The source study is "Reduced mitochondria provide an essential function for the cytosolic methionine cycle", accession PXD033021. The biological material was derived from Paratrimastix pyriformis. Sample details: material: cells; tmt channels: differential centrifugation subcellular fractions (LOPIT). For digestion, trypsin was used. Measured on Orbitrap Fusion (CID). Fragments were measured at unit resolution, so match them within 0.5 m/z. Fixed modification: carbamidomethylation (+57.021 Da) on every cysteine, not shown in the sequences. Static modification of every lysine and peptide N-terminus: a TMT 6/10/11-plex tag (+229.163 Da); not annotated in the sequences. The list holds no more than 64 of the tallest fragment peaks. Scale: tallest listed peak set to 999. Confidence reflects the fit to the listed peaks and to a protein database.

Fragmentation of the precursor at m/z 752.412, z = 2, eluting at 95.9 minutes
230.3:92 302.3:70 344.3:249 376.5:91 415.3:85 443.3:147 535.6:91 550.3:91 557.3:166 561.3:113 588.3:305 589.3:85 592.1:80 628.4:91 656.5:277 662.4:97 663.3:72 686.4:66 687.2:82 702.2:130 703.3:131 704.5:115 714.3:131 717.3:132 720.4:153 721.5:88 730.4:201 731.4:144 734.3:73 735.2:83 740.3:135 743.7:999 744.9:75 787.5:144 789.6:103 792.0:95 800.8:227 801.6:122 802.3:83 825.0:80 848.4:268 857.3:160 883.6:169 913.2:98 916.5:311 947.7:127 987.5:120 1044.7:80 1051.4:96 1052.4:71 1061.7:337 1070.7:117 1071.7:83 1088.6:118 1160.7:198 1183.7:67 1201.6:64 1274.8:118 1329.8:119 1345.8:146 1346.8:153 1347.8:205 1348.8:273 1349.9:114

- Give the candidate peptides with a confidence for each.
  NVNVMEATLGAR - confident, 99%

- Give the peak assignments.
    344.3 b1
  415.3 a2
  443.3 b2
  557.3 b3
  588.3 y6
  589.3 y6 M+1
  628.4 a4
  656.5 b4
  717.3 y7
  743.7 p-H2O++
  787.5 b5
  848.4 y8
  916.5 b6
  947.7 y9
  987.5 b7
  1061.7 y10
  1070.7 b8-H2O
  1071.7 b8-H2O M+1
  1088.6 b8
  1160.7 y11
  1183.7 b9-H2O
  1201.6 b9
  1329.8 b11

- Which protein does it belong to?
  B box-type domain-containing protein (PAPYR_3762, A0ABQ8ULH0), residues 131 to 142.

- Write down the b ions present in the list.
  b1, b2, b3, b4, b5, b6, b7, b8, b9 and b11.